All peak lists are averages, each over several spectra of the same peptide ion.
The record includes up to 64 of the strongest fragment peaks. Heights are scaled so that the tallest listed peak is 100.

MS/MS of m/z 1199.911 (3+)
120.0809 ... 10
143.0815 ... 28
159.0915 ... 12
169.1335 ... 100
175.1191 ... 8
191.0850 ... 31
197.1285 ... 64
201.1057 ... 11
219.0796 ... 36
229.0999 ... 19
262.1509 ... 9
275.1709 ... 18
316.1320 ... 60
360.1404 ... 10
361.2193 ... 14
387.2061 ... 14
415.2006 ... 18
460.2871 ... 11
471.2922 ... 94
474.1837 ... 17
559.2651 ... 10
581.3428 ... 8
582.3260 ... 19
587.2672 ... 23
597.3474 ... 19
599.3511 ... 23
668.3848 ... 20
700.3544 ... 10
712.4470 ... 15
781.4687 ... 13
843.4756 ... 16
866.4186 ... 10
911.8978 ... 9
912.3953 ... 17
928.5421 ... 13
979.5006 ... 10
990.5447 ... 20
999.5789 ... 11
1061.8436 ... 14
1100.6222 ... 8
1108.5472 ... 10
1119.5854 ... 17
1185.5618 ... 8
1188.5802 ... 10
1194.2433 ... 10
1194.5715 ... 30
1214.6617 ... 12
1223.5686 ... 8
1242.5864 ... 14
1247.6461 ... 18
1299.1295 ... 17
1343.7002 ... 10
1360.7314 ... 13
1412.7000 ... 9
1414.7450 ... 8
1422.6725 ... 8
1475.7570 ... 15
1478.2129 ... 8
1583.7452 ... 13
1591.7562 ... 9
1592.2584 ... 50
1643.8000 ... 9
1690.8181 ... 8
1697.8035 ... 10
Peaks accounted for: 120.0809 is immonium F, 159.0915 is immonium W, 175.1191 is y1+, 262.1509 is y2+, 361.2193 is y3+, 460.2871 is y4+, 597.3474 is y5+, 668.3848 is y6+, 781.4687 is y7+, 866.4186 is b9+, 928.5421 is y8+, 979.5006 is b10+, 999.5789 is y9+, 1100.6222 is y10+, 1108.5472 is b11+, 1194.2433 is p-NH3+++, 1194.5715 is p-NH3+++ isotope, 1223.5686 is b12+, 1343.7002 is y12+, 1414.7450 is y13+, 1422.6725 is b15+, 1643.8000 is y15+, 1697.8035 is b17+
Shortlist: {"AGLDAMVAHIEN[Deamidated]GAAFQWANDAQDTAFLAHVVSR": "very strong, 99%"}
Modified residues: deamidation on N12; Elemental formula: C158H237N45O50S; Share of listed intensity explained: 23%; Backbone bonds with an ion: 19 of 33

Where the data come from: Sample: Escherichia coli. These are HCD spectra.